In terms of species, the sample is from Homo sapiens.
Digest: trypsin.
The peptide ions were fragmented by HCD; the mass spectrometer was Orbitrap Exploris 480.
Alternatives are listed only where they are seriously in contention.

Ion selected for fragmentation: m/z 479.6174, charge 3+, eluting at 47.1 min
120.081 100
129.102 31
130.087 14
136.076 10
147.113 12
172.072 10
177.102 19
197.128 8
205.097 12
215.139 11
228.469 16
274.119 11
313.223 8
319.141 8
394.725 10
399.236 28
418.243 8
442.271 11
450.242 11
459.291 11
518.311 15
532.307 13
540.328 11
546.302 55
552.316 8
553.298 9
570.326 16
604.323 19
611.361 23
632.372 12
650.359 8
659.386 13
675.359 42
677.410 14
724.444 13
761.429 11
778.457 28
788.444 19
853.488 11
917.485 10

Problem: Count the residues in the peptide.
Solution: 11 residues.

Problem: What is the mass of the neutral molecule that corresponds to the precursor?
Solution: By the relation M = (m/z − 1.00728) × 3, M is 1435.830 Da.

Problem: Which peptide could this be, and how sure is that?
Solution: REIFITFRVQK, probability 99%

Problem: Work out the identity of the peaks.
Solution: Imm-F at 120.081, y1-H2O+ at 129.102, y1-NH3+ at 130.087, y1+ at 147.113, int. IT-H2O at 197.128, int. IT at 215.139, b3+ at 399.236, a4+ at 518.311, b8++ at 532.307, b4+ at 546.302, b5+ at 659.386, y5+ at 677.410, y6-NH3+ at 761.429, y6+ at 778.457
Probably co-isolated: KALEQLNGFELAGRPM[+15.9949]K (4+), giving b3+ at 313.223, b5+ at 570.326, y5+ at 604.323, y6+ at 675.359, y7+ at 788.444, y8+ at 917.485